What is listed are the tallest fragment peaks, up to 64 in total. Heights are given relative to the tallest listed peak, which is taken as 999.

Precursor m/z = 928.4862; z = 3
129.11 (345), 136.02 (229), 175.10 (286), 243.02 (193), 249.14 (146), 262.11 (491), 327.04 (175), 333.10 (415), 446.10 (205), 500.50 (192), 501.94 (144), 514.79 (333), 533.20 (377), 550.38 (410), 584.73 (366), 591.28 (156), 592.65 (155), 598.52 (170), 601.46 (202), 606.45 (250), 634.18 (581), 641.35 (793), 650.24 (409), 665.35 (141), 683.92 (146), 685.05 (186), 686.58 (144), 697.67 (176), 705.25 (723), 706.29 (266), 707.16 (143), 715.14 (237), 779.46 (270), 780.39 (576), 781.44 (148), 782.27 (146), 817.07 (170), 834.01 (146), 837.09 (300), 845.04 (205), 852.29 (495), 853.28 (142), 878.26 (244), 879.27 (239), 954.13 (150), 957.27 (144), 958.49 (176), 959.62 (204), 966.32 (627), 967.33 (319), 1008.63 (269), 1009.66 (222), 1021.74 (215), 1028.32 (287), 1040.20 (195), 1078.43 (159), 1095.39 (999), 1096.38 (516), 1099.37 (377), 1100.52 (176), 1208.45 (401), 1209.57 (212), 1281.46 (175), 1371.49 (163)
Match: KVVAGGGC(cam)VEAALSIYLENFATSLASR (prob. 99%)
Modified residues: carbamidomethylation on C8 | Formula: C122H199N33O39S | Calculated mass: 2782.4324 Da | Precursor error: +1.6 ppm | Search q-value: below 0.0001 | Order not shown by the fragments: K1-V3, A4-E10, L13-S14
Labelled peaks: imm. Y (136.02), y1 (175.10), y2 (262.11), b3 (327.04), y3 (333.10), y4 (446.10), b11^2 (514.79), y5 (533.20), b12^2 (550.38), y6 (634.18), b14-18^2 (641.35), b14^2 (650.24), y7 (705.25), y7+i (706.29), b16-18^2 (779.46), y15-18^2 (834.01), b17^2 (845.04), y8 (852.29), y8+i (853.28), y16^2 (878.26), b10 (957.27), y9 (966.32), y9+i (967.33), b11 or y19^2 (1028.32), b20^2 (1040.20), y10-17 (1078.43), y10 (1095.39), y10+i (1096.38), b12 (1099.37), b12+i (1100.52), y11 (1208.45), y11+i (1209.57), y12 (1371.49)

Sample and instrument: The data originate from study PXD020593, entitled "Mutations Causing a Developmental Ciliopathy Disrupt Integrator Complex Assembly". Species listed for the study: Drosophila melanogaster and Homo sapiens. Recorded for this sample: strain: S2. The peptides come from proteins digested with trypsin. These spectra were measured on Orbitrap Fusion. Fragments were measured at unit resolution, so match them within 0.5 m/z.